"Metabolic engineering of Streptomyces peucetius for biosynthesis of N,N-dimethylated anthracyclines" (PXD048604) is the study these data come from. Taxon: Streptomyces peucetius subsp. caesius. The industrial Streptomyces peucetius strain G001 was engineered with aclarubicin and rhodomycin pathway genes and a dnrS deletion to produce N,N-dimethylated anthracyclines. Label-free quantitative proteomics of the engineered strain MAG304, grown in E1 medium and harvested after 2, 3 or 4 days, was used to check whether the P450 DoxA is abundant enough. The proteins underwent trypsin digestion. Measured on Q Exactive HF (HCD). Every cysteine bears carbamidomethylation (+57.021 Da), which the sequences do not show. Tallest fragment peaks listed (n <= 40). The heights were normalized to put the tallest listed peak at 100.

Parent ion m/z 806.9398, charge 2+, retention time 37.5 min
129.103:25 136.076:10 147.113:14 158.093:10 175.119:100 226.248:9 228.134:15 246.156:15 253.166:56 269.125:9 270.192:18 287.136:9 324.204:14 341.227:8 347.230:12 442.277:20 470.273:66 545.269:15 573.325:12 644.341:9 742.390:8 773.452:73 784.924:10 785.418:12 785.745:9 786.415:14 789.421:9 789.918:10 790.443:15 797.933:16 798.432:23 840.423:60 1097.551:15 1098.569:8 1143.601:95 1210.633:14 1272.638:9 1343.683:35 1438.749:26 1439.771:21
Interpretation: LRAEPSADVTGLVER
P(correct): 0.99
Lower-ranked matches: nothing close
Mods: none
Formula: C68H117N21O24
Error: +4.3 ppm
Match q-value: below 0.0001
Observed mass: 1611.865 Da
Residues whose order the peaks leave open: L1-R2, P5-D8, V9-T10, V13-E14
Fragment ions: 175.119 -> y(1), 573.325 -> y(5), 773.452 -> y(7), 1143.601 -> y(11), 1272.638 -> y(12), 1343.683 -> y(13), 270.192 -> b(2), 341.227 -> b(3), 470.273 -> b(4), 840.423 -> b(8), 1097.551 -> b(11), 1210.633 -> b(12), 1438.749 -> b(14), 158.093 -> y(1)-NH3, 287.136 -> y(2)-NH3, 253.166 -> b(2)-NH3, 324.204 -> b(3)-NH3, 442.277 -> a(4), 797.933 -> precursor-H2O++, 798.432 -> precursor-NH3++